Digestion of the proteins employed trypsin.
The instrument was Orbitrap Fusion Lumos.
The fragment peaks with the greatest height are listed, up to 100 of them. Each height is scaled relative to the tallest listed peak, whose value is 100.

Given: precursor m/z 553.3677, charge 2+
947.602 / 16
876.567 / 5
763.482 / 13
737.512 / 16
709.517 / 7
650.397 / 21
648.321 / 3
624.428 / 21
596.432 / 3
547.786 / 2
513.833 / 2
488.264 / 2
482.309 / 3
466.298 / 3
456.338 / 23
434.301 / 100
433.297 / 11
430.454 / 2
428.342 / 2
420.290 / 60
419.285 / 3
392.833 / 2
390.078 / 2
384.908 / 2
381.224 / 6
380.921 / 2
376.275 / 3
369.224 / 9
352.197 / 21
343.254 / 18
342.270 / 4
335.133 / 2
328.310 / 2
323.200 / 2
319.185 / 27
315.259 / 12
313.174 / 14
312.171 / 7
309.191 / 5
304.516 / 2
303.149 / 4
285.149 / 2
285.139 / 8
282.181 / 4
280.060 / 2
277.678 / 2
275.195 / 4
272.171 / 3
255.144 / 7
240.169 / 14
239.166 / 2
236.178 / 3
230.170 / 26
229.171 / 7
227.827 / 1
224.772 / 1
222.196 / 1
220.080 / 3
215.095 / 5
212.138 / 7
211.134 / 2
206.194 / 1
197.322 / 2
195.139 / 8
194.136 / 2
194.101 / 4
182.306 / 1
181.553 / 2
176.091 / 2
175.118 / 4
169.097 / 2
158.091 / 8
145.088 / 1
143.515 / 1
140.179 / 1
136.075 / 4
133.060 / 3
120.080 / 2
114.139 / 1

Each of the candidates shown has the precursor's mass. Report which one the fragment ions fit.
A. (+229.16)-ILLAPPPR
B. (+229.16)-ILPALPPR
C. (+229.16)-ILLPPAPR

Answer: B

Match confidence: confident, 99%
Explained peaks: 158.091 [y1-NH3], 175.118 [y1], 230.170 [whole tag], 255.144 [y2-NH3], 272.171 [y2], 282.181 [internal LPA], 315.259 [a1], 343.254 [b1], 352.197 [y3-NH3], 369.224 [y3], 428.342 [a2], 456.338 [b2], 482.309 [y4], 596.432 [a4], 624.428 [b4], 650.397 [y6], 709.517 [a5], 737.512 [b5], 763.482 [y7]